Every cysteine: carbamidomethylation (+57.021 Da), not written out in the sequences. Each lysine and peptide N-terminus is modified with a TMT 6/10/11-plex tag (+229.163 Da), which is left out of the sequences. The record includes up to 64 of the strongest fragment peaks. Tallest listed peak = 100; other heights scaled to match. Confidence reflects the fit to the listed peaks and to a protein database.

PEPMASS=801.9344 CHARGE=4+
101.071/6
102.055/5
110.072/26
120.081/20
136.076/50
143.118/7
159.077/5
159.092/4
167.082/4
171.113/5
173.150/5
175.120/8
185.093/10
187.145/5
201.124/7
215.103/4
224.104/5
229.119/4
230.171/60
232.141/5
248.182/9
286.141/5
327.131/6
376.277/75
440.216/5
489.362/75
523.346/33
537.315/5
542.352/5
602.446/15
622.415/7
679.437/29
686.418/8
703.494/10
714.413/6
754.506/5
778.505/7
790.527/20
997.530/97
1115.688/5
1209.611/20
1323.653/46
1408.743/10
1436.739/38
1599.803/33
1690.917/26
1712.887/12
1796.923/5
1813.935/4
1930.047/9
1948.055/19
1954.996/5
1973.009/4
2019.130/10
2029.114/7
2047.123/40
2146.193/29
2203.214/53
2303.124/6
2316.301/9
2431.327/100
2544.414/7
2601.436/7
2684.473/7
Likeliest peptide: RDGGVPADPDNIYLTTGASDGISTILK, near certain, 99%
PTMs: only the fixed ones | Mass error: +0.2 ppm | Backbone bonds with an ion: 13 of 26 | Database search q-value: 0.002 | Taxon: Homo sapiens | Precursor neutral mass: 3203.708 Da
Matched peaks: 136.08 [Imm-Y] | 143.12 [int GI-CO] | 159.08 [int TG] | 171.11 [int GI] | 201.12 [int IS] | 230.17 [whole tag] | 286.14 [int DGI] | 327.13 [int PDN] | 376.28 [y1] | 440.22 [int PDNI] | 489.36 [y2] | 602.45 [y3] | 686.42 [a5] | 703.49 [y4] | 714.41 [b5] | 790.53 [y5] | 997.53 [b8] | 1209.61 [b10] | 1323.65 [b11] | 1408.74 [a12] | 1436.74 [b12] | 1599.80 [b13] | 1712.89 [b14] | 1796.92 [b15-NH3] | 1813.94 [b15]

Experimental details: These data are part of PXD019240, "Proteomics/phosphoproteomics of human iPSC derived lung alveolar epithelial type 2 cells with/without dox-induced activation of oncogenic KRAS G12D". The sample originates from Homo sapiens. Sample conditions: strain: iPSC line with NKX2-1 GFP and SFTPC tdTomato reporters; material: iPSC-derived alveolar epithelial type 2 cells; genotype: doxycycline-inducible KRAS G12D in AAVS1; extract: whole proteome; tmt mix: doxycycline vs vehicle. Proteins were cut into peptides with trypsin. For these measurements the instrument was Q Exactive HF-X. Where isotope peaks gave a fragment's charge, it was converted to its singly charged m/z.